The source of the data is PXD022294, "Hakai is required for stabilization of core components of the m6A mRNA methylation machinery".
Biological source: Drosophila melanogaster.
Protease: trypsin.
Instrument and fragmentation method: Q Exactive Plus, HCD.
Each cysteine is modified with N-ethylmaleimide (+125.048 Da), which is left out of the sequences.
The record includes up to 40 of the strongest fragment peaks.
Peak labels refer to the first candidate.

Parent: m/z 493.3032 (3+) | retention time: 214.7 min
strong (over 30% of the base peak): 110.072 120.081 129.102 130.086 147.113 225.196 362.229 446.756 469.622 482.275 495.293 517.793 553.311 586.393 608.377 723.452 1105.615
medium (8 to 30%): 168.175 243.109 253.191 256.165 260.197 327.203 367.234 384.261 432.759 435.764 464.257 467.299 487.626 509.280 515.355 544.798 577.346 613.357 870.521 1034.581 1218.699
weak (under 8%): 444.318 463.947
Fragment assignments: 129.102: y1-H2O; 130.086: y1-NH3; 147.113: y1; 260.197: y2; 444.318: y4; 487.626: prec-NH3+++; 723.452: b7; 1034.581: b10; 1105.615: b11; 1218.699: b12
Proposed sequence: NVPSLVLDPVALIK (0.90)
Mods: none | Calculated mass: 1476.8916 Da | Explained intensity: 28% | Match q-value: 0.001 | Measured neutral mass: 1476.888 Da | Residues whose order the peaks leave open: N1-L7, D8-V10